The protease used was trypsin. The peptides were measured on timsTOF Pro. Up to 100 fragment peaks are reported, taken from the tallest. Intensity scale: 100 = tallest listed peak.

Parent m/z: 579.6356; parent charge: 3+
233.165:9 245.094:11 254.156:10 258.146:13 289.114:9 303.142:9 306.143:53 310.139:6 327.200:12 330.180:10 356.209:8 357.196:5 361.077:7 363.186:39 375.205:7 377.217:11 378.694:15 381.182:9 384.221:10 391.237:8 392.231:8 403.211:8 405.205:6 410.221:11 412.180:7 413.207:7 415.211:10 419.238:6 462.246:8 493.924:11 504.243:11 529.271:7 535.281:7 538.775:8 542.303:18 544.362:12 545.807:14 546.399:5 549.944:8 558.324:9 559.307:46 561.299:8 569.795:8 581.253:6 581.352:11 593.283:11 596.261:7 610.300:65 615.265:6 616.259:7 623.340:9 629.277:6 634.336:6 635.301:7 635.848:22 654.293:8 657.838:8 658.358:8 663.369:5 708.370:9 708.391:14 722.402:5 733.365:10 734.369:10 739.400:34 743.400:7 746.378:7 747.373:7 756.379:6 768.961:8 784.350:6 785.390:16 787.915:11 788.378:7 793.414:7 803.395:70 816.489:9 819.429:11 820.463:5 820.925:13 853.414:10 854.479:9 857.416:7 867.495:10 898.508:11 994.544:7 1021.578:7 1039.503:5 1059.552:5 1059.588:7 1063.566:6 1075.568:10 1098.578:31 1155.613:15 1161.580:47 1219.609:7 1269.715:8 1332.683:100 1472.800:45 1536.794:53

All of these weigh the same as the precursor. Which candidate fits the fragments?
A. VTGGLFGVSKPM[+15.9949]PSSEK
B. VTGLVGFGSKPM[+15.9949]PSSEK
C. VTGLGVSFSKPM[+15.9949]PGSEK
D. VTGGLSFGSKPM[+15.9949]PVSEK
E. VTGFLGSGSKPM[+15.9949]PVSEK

Option E: VTGFLGSGSKPM[+15.9949]PVSEK. The b and y ion matches total 4 for A, 4 for B, 5 for C, 6 for D and 9 for E.

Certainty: 99%
Peak annotations: 363.186 is y3, 559.307 is y5, 803.395 is y7, 1219.609 is y12, 610.300 is y12^2, 1332.683 is y13, 493.924 is y14^3, 1536.794 is y15, 819.429 is y16^2, 258.146 is b3, 739.400 is y7-64, 785.390 is y7-18, 867.495 is y8-64, 529.271 is y10-18^2, 1098.578 is y11-64, 657.838 is y13-18^2, 1161.580 is b12-17, 289.114 is internal-GSGS, 306.143 is internal-TGF, 375.205 is internal-GFLG